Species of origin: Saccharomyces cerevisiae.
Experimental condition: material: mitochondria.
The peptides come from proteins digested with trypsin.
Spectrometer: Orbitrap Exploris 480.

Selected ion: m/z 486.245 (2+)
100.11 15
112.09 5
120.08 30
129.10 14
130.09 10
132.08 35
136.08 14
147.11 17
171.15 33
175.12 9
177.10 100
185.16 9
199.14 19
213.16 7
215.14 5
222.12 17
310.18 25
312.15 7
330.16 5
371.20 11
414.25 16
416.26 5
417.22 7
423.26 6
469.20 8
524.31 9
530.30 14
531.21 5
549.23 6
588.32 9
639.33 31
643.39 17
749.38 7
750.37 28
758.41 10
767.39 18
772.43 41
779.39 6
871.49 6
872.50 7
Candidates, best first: {"[+57.0215]-FQDTLYK": 0.90}
Mods: carbamidomethylation on the N-terminus; Formula: C45H66N10O14; Calculated monoisotopic mass: 970.4760 Da; Intensity explained: 52%; Cleavages seen: 6 of 6; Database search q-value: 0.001; Protein's organism: Saccharomyces cerevisiae; Order not shown by the fragments: none
Fragment annotation: 120.08 imm F, 129.10 y1-H2O, 130.09 y1-NH3, 136.08 imm Y, 147.11 y1, 177.10 a1, 215.14 int TL, 310.18 y2, 312.15 int DTL-H2O, 330.16 int DTL, 423.26 y3, 524.31 y4, 531.21 b4-H2O, 549.23 b4, 639.33 y5, 749.38 y6-H2O, 750.37 y6-NH3, 767.39 y6